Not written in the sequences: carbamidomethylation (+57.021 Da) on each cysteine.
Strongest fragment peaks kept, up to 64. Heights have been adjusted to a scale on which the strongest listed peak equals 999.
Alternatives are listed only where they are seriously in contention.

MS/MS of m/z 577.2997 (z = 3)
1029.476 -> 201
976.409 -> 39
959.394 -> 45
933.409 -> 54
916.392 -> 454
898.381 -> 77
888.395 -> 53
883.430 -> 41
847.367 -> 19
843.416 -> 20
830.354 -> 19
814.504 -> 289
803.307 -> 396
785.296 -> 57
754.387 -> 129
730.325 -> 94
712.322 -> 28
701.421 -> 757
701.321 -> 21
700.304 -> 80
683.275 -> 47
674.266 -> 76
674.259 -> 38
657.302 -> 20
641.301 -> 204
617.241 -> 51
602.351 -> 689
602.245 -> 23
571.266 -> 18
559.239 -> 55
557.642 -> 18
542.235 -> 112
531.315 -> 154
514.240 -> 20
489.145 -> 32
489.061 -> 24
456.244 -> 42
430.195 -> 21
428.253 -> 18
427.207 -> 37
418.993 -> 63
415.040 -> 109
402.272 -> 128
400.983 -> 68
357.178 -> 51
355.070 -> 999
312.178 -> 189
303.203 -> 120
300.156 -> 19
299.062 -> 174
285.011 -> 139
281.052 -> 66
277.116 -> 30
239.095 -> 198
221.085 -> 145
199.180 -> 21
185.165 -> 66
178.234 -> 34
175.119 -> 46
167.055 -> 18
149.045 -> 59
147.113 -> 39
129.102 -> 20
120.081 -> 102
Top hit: DAKDEDELLVAEVGVK (prob. 99%)
PTMs: none
Monoisotopic mass: 1728.8782 Da
Precursor mass error: -0.5 ppm
Intensity explained: 49%
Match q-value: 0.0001
Protein match: Endoplasmic reticulum resident protein 29 (LOC113493769, A0A7E5VHB1)
Protein positions: 66-81
Taxon: Trichoplusia ni
Residues whose order the peaks leave open: D1-D4, G14-V15
Labelled peaks: {"y1-H2O": 129.102, "y1": 147.113, "internal VAE": 300.156, "y3": 303.203, "internal AEVG": 357.178, "y4": 402.272, "b4": 430.195, "internal DEDE": 489.145, "y5": 531.315, "b5": 559.239, "y6": 602.351, "b6": 674.266, "y7": 701.421, "b7-H2O": 785.296, "b7": 803.307, "y8": 814.504, "a8": 888.395, "b8-H2O": 898.381, "b8": 916.392, "b9": 1029.476}

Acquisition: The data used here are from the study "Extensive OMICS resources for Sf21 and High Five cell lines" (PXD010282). Species listed for the study: Spodoptera frugiperda and Trichoplusia ni. Sample conditions: strain: High Five; material: cells; extract: tryptic peptides, high pH reversed-phase prefractionated; method: MaxQuant Andromeda peak list, HCD FTMS. Proteins were cut into peptides with trypsin. Fragment m/z values are singly charged equivalents where a charge could be assigned, and as recorded otherwise.